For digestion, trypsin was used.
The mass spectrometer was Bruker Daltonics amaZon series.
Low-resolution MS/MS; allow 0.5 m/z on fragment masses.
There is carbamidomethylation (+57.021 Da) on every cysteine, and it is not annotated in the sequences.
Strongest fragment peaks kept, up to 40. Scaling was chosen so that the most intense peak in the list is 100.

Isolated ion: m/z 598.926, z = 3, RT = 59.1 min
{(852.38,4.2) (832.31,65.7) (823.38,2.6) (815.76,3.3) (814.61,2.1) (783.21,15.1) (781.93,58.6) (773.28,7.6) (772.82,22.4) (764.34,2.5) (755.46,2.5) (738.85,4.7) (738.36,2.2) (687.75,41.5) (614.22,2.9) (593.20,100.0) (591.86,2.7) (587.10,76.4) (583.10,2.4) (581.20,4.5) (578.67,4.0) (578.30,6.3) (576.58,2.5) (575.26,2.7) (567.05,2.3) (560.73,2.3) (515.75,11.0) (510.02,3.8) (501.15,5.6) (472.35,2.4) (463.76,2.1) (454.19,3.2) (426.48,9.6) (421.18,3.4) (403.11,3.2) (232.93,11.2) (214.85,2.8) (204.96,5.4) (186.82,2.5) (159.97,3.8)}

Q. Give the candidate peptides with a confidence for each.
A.
  MTSTPQHCPGFEQFK (0.99)

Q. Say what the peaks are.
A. precursor-H2O+++ = 593.20, y14++ = 832.31, y13++ = 781.93, y11++ or b12++ = 687.75, y13-H2O++ = 772.82, b7 = 783.21, b2 = 232.93, y13-H2O+++ = 515.75, y7++ or y10+++ = 426.48, a2 = 204.96, y7 = 852.38, b4 = 421.18, b4-H2O = 403.11, y9++ = 575.26, b8++ = 472.35